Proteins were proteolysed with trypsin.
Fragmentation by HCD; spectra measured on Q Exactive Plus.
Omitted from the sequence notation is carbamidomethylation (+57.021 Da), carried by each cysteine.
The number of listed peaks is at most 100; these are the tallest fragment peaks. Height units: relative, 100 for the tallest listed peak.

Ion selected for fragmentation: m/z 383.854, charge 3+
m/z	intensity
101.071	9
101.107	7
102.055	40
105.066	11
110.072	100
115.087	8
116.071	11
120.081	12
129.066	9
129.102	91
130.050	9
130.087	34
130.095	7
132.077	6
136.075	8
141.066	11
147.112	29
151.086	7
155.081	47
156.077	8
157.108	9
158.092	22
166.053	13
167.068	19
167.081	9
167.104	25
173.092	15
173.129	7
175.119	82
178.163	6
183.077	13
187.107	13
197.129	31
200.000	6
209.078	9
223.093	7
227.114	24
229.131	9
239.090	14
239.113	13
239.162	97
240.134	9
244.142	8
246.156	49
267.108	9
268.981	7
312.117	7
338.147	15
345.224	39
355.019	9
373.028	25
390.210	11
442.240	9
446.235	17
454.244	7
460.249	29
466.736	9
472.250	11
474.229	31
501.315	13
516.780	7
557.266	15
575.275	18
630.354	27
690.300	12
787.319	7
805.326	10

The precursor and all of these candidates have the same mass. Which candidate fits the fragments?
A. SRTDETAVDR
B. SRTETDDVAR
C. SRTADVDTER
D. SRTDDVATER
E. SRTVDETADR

Answer: B
The b and y ions that match come to 4 for A, 9 for B, 2 for C, 2 for D and 2 for E.

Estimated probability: 99%
Fragment matches: Imm-E (102.055), y1-H2O (157.108), y1-NH3 (158.092), y1 (175.119), b2-NH3 (227.114), y2-NH3 (229.131), b2 (244.142), y2 (246.156), y3 (345.224), y4-H2O (442.240), a4 (446.235), y4 (460.249), b4 (474.229), b5-H2O (557.266), b5 (575.275), b6 (690.300), b7-H2O (787.319), b7 (805.326)